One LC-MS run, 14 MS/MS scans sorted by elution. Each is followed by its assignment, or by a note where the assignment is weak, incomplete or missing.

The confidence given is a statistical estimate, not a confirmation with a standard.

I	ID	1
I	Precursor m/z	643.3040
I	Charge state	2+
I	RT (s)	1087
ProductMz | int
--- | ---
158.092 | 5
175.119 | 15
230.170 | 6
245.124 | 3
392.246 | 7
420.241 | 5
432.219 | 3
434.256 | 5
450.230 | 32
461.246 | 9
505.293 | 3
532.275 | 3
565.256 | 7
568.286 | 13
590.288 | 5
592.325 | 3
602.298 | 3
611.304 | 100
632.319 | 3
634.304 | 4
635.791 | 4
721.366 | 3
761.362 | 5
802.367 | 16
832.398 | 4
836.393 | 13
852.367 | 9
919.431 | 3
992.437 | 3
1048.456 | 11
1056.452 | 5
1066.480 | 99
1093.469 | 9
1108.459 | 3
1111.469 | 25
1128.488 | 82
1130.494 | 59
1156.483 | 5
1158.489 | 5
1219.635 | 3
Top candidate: [+304.2071]-DM[+15.9949]EEASQR
Posterior probability: 90%
Explained peaks: 158.092 = y1-NH3; 175.119 = y1; 392.246 = a1; 420.241 = b1; 461.246 = y4; 590.288 = y5; 611.304 = precursor-CH4SO(2+); 632.319 = b3-CH4SO; 634.304 = precursor-H2O(2+); 761.362 = b4-CH4SO; 802.367 = y7-CH4SO; 832.398 = b5-CH4SO; 919.431 = b6-CH4SO; 1093.469 = b7-H2O
Apparently also in the isolation window: [+304.2071]-EASEDTSSR, 2+, precursor 643.31. Ions: 450.230 = y4; 505.293 = b2; 565.256 = y5; 592.325 = b3; 721.366 = b4; 836.393 = b5; 852.367 = y8

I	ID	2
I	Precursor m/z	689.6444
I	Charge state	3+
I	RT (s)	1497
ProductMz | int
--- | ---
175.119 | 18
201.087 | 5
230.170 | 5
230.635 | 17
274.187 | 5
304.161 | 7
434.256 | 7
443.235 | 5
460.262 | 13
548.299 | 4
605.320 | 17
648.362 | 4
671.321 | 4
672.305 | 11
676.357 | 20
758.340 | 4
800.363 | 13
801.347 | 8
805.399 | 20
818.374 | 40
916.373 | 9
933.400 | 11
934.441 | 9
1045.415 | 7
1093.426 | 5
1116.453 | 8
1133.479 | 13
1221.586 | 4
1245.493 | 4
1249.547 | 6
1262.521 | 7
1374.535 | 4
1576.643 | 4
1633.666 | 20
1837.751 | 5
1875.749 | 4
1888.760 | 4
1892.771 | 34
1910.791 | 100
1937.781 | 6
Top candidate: [+304.2071]-EGGGAEEAEDEGGDRER
Posterior probability: 99%
Explained peaks: 175.119 = y1; 201.087 = int. AE; 230.635 = y3(2+); 304.161 = y2; 434.256 = b1; 443.235 = y3-NH3; 460.262 = y3; 548.299 = b3; 605.320 = b4; 648.362 = a5; 671.321 = y6-H2O; 672.305 = y6-NH3; 676.357 = b5; 800.363 = y7-H2O; 801.347 = y7-NH3; 805.399 = b6; 818.374 = y7; 916.373 = y8-NH3; 933.400 = y8; 934.441 = b7; 1045.415 = y9-NH3; 1116.453 = y10-NH3; 1133.479 = y10; 1245.493 = y11-NH3; 1249.547 = b10; 1262.521 = y11; 1374.535 = y12-NH3; 1576.643 = y15; 1633.666 = y16

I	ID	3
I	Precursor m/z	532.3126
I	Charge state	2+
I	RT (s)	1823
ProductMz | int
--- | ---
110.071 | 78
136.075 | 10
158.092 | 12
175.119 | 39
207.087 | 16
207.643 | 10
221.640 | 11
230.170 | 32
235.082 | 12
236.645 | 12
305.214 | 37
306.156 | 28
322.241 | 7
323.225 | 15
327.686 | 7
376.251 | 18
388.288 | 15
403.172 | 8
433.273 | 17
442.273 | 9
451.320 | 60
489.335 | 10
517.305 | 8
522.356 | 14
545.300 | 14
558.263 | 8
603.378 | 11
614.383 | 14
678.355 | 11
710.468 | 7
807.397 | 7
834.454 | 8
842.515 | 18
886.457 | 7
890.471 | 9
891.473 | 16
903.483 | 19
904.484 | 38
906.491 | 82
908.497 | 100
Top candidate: [+304.2071]-ALNQGTR
Posterior probability: 90%
Explained peaks: 158.092 = y1-NH3; 175.119 = y1; 305.214 = whole tag; 376.251 = b1; 489.335 = b2; 558.263 = y5-NH3; 603.378 = b3

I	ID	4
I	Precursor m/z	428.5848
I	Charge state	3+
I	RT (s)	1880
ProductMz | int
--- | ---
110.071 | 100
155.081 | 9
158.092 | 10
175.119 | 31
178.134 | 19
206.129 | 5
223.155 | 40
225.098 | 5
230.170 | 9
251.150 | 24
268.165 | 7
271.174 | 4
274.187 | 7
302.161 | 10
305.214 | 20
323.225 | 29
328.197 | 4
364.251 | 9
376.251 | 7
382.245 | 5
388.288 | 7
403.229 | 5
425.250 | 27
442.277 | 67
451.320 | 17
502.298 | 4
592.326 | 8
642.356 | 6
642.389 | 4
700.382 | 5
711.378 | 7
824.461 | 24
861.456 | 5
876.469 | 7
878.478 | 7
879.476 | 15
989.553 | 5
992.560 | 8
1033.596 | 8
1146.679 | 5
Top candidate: [+304.2071]-HLSAEPGLR
Posterior probability: 90%
Explained peaks: 110.071 = H immonium; 155.081 = int. PG; 158.092 = y1-NH3; 175.119 = y1; 268.165 = int. PGL; 271.174 = y2-NH3; 305.214 = whole tag; 328.197 = y3-NH3; 425.250 = y4-NH3; 442.277 = b1; 642.356 = y6; 642.389 = b3; 711.378 = y7-H2O; 824.461 = b5-H2O

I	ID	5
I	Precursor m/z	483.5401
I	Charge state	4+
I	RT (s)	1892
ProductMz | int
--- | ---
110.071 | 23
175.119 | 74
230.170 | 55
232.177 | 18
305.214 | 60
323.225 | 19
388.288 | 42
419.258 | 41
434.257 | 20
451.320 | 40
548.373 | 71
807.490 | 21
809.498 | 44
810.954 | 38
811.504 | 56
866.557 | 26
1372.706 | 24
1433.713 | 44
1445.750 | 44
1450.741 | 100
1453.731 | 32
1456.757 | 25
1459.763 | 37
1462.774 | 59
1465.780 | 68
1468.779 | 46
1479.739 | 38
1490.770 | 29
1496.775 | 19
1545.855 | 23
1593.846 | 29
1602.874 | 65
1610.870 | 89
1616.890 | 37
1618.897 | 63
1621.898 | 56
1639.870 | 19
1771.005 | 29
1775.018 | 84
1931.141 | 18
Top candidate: [+304.2071]-EK[+304.2071]AEEK[+304.2071]ER
Posterior probability: 90%
Explained peaks: 175.119 = y1; 305.214 = whole tag; 434.257 = b1; 866.557 = b2; 1931.141 = precursor

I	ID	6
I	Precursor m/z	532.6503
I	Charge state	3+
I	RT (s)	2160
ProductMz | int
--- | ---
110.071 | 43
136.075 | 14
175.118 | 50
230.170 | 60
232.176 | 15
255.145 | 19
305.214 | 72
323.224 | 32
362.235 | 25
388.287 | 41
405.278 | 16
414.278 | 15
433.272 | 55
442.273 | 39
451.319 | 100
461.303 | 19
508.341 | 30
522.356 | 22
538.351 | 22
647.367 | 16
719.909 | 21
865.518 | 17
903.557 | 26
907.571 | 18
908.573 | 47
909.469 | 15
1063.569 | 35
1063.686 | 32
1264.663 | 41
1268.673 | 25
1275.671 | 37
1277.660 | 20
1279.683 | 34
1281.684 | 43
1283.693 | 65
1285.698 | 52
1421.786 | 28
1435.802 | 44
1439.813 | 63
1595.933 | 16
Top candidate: [+304.2071]-QLQEEGK[+304.2071]R
Posterior probability: 60%
Competing matches: other - 40%
Explained peaks: 175.118 = y1; 305.214 = whole tag; 405.278 = a1; 433.272 = b1; 1595.933 = precursor

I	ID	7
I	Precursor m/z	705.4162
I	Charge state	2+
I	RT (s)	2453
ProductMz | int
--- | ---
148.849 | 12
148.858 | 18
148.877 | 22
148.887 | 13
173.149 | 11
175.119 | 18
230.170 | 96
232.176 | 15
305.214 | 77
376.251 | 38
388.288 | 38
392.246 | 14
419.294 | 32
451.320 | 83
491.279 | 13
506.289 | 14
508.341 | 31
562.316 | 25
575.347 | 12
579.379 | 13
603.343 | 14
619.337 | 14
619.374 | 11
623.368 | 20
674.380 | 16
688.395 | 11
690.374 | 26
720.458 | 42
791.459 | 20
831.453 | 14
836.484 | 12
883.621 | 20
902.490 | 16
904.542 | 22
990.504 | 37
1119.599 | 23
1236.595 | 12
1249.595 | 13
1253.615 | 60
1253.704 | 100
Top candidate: [+304.2071]-SNPEVQK[+304.2071]
Posterior probability: 98%
Explained peaks: 305.214 = whole tag; 392.246 = b1; 451.320 = y1; 506.289 = b2; 575.347 = a3; 579.379 = y2; 603.343 = b3; 831.453 = b5; 904.542 = y5

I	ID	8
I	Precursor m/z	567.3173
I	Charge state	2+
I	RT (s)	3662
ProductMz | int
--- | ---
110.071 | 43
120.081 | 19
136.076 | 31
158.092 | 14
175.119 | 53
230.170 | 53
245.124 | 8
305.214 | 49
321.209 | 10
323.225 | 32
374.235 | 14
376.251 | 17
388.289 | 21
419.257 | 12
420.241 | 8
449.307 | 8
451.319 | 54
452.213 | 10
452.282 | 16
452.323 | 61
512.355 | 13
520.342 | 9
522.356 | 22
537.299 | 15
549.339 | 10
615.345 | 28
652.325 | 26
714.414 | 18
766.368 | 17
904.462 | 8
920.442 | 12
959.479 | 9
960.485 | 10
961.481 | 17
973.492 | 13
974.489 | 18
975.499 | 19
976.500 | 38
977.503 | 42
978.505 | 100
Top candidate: [+304.2071]-FYVASSR
Posterior probability: 95%
Explained peaks: 120.081 = F immonium; 136.076 = Y immonium; 158.092 = y1-NH3; 175.119 = y1; 245.124 = y2-NH3; 305.214 = whole tag; 452.282 = b1; 615.345 = b2; 714.414 = b3

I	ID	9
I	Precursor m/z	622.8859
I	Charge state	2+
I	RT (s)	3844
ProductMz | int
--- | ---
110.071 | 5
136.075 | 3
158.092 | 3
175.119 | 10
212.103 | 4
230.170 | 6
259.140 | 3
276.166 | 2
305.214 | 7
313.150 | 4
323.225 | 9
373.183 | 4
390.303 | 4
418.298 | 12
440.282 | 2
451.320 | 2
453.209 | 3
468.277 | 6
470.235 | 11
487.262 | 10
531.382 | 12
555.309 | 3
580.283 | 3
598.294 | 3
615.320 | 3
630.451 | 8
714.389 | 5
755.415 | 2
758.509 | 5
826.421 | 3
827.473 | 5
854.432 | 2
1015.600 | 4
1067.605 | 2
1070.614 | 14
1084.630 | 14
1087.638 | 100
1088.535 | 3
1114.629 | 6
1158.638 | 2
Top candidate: [+304.2071]-LIVQPNTR
Posterior probability: 99%
Explained peaks: 158.092 = y1-NH3; 175.119 = y1; 259.140 = y2-NH3; 276.166 = y2; 305.214 = whole tag; 313.150 = int. PNT; 373.183 = y3-NH3; 390.303 = a1; 418.298 = b1; 470.235 = y4-NH3; 487.262 = y4; 531.382 = b2; 598.294 = y5-NH3; 615.320 = y5; 630.451 = b3; 714.389 = y6; 758.509 = b4; 827.473 = y7

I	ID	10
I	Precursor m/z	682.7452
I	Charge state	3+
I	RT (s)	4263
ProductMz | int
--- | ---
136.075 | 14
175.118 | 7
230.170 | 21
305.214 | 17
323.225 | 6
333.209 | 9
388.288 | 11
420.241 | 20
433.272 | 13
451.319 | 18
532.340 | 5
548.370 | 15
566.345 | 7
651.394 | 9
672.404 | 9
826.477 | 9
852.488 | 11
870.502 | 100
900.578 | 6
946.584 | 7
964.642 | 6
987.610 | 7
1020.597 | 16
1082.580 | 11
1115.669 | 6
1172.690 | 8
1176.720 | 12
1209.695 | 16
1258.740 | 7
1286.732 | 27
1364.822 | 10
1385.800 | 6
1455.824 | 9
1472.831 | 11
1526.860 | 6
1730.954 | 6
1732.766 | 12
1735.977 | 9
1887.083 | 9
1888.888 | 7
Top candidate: [+304.2071]-QVK[+304.2071]PDPTPLLSSR
Posterior probability: 99%
Explained peaks: 175.118 = y1; 305.214 = whole tag; 433.272 = b1; 532.340 = b2; 672.404 = y6; 852.488 = y8-H2O; 870.502 = y8; 964.642 = b3; 1082.580 = y10; 1176.720 = b5

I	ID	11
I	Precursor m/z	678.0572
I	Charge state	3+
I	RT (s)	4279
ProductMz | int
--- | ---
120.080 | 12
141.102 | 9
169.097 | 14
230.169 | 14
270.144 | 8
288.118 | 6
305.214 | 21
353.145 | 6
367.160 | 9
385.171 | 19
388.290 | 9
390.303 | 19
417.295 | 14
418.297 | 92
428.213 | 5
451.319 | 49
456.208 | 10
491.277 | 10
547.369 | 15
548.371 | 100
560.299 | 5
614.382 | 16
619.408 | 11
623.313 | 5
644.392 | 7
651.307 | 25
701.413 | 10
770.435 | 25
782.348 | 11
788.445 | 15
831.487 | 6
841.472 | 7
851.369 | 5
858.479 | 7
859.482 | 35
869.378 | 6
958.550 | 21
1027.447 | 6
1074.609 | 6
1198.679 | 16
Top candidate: [+304.2071]-IPEGSAVPATDAAPK[+304.2071]
Posterior probability: 99%
Explained peaks: 141.102 = int. PA-CO; 169.097 = int. PA; 270.144 = int. PAT; 288.118 = int. ATD; 305.214 = whole tag; 385.171 = int. PATD; 390.303 = a1; 418.297 = b1; 451.319 = y1; 456.208 = int. PATDA; 548.371 = y2; 619.408 = y3; 644.392 = b3; 701.413 = b4; 770.435 = b5-H2O; 788.445 = b5; 831.487 = a6; 841.472 = b6-H2O; 859.482 = b6; 958.550 = b7; 1074.609 = y8

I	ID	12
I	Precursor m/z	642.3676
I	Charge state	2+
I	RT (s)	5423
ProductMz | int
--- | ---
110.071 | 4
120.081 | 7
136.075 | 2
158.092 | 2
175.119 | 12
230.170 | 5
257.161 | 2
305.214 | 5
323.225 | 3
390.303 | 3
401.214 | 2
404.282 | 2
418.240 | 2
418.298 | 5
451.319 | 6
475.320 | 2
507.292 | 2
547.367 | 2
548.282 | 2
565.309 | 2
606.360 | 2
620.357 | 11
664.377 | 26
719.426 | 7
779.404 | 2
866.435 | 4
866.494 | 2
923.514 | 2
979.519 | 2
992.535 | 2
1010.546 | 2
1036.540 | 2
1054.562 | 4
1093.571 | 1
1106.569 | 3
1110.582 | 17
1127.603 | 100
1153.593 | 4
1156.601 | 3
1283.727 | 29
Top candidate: [+304.2071]-LSDVFGSVR
Posterior probability: 99%
Explained peaks: 120.081 = F immonium; 158.092 = y1-NH3; 175.119 = y1; 257.161 = y2-NH3; 305.214 = whole tag; 390.303 = a1; 401.214 = y4-NH3; 418.240 = y4; 418.298 = b1; 548.282 = y5-NH3; 565.309 = y5; 620.357 = b3; 664.377 = y6; 719.426 = b4; 779.404 = y7; 866.435 = y8; 866.494 = b5; 923.514 = b6; 992.535 = b7-H2O; 1010.546 = b7; 1283.727 = precursor

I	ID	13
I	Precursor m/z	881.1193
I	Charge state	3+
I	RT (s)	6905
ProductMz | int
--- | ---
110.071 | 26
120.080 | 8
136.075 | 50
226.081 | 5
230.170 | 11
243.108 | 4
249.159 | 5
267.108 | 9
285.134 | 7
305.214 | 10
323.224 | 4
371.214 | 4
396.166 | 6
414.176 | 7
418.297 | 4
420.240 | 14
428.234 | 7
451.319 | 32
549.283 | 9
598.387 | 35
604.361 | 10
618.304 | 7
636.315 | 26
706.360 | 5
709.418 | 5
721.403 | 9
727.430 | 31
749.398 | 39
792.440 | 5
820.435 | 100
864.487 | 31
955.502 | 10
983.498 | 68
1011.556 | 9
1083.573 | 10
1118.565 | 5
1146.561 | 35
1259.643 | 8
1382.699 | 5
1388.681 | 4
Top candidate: [+304.2071]-DESLAYYIENQFHEFK[+304.2071]
Posterior probability: 99%
Explained peaks: 110.071 = H immonium; 120.080 = F immonium; 136.075 = Y immonium; 243.108 = int. NQ; 267.108 = int. HE; 285.134 = int. FH; 305.214 = whole tag; 396.166 = int. FHE-H2O; 414.176 = int. FHE; 420.240 = b1; 451.319 = y1; 549.283 = b2; 598.387 = y2; 618.304 = b3-H2O; 636.315 = b3; 709.418 = y3-H2O; 721.403 = a4; 727.430 = y3; 749.398 = b4; 792.440 = a5; 820.435 = b5; 864.487 = y4; 955.502 = a6; 983.498 = b6; 1011.556 = y5; 1118.565 = a7; 1146.561 = b7; 1259.643 = b8; 1382.699 = y8; 1388.681 = b9

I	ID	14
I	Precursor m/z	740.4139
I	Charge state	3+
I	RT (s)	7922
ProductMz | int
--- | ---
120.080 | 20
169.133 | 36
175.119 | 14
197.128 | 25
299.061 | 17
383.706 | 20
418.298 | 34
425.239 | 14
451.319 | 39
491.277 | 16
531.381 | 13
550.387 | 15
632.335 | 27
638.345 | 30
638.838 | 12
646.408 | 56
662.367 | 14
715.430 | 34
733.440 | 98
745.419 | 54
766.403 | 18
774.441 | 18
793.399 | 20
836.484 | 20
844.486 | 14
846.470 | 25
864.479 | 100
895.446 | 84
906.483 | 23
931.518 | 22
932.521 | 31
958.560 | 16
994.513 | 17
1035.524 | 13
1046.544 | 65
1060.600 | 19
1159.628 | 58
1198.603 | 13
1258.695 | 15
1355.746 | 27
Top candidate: [+304.2071]-ILDSMPVLDSVLNETLR
Posterior probability: 99%
Explained peaks: 169.133 = int. PV-CO; 175.119 = y1; 197.128 = int. PV; 418.298 = b1; 425.239 = int. PVLD; 531.381 = b2; 632.335 = y5; 646.408 = b3; 715.430 = b4-H2O; 733.440 = b4; 745.419 = y6; 836.484 = a5; 844.486 = y7; 846.470 = b5-H2O; 864.479 = b5; 931.518 = y8; 1046.544 = y9; 1060.600 = b7; 1159.628 = y10; 1258.695 = y11; 1355.746 = y12

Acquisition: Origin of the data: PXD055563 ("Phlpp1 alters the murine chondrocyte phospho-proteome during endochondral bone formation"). The material is from Mus musculus. Conditions of this sample: material: chondrocytes; extract: total protein (unenriched); fraction: 01. The digesting enzyme was trypsin. The peptides were measured on Orbitrap Fusion Lumos.